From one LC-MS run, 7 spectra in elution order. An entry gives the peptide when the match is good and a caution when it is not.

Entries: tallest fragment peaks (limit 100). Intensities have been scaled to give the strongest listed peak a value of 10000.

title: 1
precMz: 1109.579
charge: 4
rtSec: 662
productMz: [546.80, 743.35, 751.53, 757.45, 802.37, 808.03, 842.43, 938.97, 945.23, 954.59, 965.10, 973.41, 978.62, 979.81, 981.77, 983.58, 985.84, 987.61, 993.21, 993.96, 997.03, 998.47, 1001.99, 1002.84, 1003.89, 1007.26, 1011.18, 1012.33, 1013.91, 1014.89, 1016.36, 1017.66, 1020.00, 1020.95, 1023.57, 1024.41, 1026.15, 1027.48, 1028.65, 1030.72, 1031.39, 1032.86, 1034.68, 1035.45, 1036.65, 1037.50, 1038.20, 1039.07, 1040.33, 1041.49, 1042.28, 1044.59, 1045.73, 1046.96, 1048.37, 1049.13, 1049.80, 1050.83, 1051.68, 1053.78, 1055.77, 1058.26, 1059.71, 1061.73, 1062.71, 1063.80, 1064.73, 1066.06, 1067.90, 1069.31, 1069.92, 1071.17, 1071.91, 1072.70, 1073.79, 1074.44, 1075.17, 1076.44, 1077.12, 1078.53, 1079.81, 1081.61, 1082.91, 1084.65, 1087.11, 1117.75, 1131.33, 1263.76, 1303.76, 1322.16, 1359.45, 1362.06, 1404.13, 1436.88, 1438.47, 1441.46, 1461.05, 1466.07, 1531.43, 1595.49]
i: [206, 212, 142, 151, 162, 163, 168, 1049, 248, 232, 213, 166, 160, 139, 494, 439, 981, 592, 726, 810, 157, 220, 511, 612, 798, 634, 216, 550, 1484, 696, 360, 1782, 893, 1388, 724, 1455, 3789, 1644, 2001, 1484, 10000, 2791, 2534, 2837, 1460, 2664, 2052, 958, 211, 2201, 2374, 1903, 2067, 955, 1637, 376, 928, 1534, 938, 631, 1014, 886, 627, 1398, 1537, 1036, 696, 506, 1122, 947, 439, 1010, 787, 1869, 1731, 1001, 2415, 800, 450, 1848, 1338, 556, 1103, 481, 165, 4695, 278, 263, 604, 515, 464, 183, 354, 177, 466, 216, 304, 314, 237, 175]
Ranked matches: unidentified
Measured neutral mass: 4434.287 Da

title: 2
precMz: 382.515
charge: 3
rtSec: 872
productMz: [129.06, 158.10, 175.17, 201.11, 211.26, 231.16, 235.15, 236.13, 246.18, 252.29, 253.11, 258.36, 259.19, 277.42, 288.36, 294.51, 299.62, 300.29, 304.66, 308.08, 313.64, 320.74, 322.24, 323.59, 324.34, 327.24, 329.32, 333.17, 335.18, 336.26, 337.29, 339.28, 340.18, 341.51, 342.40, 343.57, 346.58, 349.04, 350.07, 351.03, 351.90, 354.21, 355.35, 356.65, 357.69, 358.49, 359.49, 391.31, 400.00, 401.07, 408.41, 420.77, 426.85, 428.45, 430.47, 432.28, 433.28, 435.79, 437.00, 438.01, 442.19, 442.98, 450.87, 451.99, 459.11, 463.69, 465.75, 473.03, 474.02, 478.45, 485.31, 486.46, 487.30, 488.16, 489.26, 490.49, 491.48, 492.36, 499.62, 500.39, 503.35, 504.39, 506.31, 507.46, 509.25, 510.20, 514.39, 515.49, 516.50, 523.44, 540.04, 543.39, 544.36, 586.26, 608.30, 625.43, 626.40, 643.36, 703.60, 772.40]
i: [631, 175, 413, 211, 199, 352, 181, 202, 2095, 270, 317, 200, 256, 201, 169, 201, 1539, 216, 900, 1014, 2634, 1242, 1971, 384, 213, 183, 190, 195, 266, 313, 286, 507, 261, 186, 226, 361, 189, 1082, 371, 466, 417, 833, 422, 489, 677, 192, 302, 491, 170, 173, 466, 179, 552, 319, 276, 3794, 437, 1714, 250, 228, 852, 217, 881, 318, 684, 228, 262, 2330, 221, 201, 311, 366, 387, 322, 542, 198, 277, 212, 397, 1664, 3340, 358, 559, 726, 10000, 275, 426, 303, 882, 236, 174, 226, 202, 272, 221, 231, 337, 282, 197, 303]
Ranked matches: {"KFDDHAGEAR": "95%"}
Modified residues: none | Measured neutral mass: 1144.523 Da
Matched peaks: [(175.17, "y1"), (246.18, "y2"), (432.28, "y4"), (503.35, "y5"), (320.74, "y6++"), (435.79, "y8++"), (509.25, "y9++"), (391.31, "b3"), (506.31, "b4"), (643.36, "b5"), (322.24, "b5++"), (450.87, "b8++"), (500.39, "y9-H2O++"), (442.19, "b8-H2O++ or b8-NH3++"), (433.28, "y4 isotope"), (504.39, "y5 isotope")]

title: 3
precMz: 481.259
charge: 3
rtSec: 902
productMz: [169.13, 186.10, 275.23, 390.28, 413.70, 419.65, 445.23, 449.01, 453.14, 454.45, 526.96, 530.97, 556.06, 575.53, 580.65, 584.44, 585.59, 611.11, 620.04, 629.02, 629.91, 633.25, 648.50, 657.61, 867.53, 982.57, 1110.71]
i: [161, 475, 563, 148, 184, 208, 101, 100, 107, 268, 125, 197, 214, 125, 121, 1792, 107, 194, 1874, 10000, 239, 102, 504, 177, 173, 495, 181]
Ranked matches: no confident match
Measured neutral mass: 1440.755 Da

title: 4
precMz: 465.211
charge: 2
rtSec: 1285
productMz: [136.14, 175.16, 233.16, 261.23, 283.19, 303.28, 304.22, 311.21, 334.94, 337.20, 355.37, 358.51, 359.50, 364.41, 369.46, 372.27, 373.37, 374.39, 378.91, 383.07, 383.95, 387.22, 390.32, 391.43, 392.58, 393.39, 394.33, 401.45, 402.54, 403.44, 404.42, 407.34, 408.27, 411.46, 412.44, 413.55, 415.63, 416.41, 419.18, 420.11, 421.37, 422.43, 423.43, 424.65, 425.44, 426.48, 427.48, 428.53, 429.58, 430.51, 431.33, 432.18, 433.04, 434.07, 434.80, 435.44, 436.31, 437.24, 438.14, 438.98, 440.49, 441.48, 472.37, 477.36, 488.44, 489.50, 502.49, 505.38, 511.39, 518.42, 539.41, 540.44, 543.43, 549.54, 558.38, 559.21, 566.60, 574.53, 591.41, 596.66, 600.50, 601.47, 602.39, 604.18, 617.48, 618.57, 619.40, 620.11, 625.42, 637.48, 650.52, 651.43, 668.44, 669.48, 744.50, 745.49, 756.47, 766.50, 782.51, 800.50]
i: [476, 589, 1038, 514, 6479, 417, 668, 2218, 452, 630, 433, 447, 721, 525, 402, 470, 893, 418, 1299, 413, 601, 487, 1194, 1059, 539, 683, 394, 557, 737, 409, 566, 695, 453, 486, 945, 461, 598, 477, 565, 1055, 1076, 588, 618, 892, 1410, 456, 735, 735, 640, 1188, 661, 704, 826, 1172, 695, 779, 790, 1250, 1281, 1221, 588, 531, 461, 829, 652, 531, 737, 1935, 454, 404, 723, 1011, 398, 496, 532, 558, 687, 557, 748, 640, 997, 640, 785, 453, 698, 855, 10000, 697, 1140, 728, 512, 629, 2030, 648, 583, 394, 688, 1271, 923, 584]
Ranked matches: {"YM(ox)DNKSR": "55%"}
Measured neutral mass: 928.407 Da
Matched peaks: [(175.16, "y1"), (390.32, "y3"), (619.40, "y5"), (766.50, "y6"), (311.21, "b2"), (668.44, "b5"), (373.37, "y3-NH3"), (602.39, "y5-NH3"), (283.19, "a2"), (669.48, "b5 isotope")]

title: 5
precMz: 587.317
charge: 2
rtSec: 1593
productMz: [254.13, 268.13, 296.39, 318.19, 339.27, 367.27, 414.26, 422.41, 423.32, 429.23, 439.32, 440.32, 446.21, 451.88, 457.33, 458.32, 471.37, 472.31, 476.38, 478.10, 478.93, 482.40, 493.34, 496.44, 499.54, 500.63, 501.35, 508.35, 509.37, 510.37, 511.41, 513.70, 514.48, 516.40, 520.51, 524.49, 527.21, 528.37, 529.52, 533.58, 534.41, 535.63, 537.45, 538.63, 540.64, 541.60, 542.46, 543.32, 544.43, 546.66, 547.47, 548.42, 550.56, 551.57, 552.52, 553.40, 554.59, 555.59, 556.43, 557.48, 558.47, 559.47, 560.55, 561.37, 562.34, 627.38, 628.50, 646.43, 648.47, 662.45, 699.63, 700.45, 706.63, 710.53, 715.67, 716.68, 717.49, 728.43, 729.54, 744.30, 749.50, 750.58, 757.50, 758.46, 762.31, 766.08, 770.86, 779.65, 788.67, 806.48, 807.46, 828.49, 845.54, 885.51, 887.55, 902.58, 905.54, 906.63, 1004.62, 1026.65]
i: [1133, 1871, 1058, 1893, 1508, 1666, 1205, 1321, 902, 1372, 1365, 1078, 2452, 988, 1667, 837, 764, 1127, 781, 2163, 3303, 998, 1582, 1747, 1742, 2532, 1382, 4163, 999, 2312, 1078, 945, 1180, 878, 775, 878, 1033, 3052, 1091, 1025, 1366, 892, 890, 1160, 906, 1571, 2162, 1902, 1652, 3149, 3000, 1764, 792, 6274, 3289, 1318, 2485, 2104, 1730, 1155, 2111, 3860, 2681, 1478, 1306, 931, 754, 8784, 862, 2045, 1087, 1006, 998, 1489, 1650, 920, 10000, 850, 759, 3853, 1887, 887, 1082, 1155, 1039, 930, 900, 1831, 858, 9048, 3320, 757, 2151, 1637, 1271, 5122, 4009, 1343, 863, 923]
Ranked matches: {"ASLGQASIQNGK": "98%"}
Modified residues: none | Measured neutral mass: 1172.619 Da
Matched peaks: [(318.19, "y3"), (559.47, "y5"), (646.43, "y6"), (717.49, "y7"), (845.54, "y8"), (902.58, "y9"), (508.35, "y10++"), (457.33, "b5"), (528.37, "b6"), (728.43, "b8"), (885.51, "y9-NH3"), (254.13, "b3-H2O"), (439.32, "b5-H2O"), (510.37, "b6-H2O"), (529.52, "b6 isotope")]

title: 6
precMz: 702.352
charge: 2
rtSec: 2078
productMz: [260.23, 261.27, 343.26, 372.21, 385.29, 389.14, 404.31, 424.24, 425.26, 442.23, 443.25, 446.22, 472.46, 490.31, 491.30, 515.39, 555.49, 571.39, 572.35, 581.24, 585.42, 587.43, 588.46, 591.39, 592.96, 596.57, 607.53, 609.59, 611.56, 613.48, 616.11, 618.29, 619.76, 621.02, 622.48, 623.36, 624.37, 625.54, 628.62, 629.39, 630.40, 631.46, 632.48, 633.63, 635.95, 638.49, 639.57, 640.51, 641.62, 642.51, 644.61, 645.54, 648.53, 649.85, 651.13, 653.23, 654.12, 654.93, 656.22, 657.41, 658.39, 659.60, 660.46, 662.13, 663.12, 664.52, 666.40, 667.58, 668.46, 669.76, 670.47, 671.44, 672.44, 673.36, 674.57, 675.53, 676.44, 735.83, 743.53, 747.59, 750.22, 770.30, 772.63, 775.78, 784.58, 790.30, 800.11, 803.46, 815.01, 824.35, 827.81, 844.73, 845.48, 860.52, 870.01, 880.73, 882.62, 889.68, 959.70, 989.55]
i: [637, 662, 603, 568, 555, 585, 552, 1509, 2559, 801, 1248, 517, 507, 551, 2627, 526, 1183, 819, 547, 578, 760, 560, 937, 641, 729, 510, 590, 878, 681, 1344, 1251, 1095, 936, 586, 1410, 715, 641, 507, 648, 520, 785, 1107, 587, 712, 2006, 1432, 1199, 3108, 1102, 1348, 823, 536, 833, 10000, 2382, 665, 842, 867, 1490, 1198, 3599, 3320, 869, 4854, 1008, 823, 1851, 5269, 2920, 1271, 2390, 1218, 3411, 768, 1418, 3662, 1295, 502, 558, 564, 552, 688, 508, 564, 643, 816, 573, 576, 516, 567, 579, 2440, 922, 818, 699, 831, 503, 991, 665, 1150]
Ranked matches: no peptide assigned
Measured neutral mass: 1402.689 Da

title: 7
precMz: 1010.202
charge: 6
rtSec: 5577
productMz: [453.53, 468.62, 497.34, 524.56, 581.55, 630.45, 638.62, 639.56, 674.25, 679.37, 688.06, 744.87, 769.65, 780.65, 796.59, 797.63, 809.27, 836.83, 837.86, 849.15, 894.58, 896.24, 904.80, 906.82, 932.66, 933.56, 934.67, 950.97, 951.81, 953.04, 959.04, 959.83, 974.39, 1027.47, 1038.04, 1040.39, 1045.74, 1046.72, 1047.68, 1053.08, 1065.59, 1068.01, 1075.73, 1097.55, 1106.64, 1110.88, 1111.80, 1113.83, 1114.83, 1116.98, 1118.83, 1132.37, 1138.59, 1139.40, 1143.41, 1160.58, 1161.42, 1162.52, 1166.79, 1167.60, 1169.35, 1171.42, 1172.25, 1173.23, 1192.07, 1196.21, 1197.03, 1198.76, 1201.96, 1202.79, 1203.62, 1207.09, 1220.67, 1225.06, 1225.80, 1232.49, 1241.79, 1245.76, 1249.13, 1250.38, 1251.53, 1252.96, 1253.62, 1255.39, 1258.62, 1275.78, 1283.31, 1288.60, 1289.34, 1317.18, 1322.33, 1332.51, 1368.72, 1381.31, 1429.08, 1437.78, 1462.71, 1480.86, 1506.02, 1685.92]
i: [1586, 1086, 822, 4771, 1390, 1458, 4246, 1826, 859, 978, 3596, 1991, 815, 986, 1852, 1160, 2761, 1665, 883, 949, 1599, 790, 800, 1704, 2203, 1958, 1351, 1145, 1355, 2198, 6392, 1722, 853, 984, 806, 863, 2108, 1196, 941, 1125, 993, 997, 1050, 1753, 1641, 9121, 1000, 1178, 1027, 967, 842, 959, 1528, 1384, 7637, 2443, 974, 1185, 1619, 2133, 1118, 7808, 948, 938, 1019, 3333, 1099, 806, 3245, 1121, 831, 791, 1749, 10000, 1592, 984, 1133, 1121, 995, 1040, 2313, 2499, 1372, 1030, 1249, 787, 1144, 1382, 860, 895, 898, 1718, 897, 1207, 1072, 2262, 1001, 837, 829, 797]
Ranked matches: no reliable match
Measured neutral mass: 6055.168 Da

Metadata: The digesting enzyme was trypsin. Fragment tolerance: 0.5 m/z.